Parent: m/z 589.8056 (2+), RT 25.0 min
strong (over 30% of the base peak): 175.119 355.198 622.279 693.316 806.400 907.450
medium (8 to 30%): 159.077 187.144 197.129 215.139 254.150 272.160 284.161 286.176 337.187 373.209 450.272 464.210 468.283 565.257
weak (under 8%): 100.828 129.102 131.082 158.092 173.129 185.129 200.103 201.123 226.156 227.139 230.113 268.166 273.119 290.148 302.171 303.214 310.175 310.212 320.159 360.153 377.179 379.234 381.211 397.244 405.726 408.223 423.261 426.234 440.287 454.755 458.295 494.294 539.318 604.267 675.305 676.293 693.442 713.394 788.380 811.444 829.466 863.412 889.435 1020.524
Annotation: {"131.08": "a2", "158.09": "y1-17", "159.08": "b2", "173.13": "internal SI-28", "175.12": "y1", "185.13": "internal LA", "187.14": "internal IT-28", "197.13": "internal IT-18", "201.12": "internal SI", "215.14": "internal IT", "230.11": "internal AGT", "254.15": "b3-18", "268.17": "internal TLA-18", "272.16": "b3", "273.12": "y2-17", "284.16": "internal SIT-18", "286.18": "internal TLA", "290.15": "y2", "302.17": "internal SIT", "355.20": "b4-18", "360.15": "y3-17", "373.21": "b4", "377.18": "y3", "464.21": "y4", "468.28": "b5-18", "539.32": "b6-18", "565.26": "y5", "604.27": "y6-18", "622.28": "y6", "675.31": "y7-18", "676.29": "y7-17", "693.32": "y7", "806.40": "y8", "889.44": "y9-18", "907.45": "y9", "1020.52": "y10"}
Best match: ASITLAGTSSDR
Assignment confidence: 99%
Elemental formula: C47H83N15O20
Precursor error: +2.3 ppm
Bond coverage: 10 of 11
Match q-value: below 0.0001

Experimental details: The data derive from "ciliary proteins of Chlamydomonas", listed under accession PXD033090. The sample derives from Chlamydomonas reinhardtii. Sample conditions: strain: 21gr (CC-1690, mt+); genotype: wild type; material: cilia. The peptides come from proteins digested with trypsin. Instrument: Q Exactive HF (fragmentation by HCD).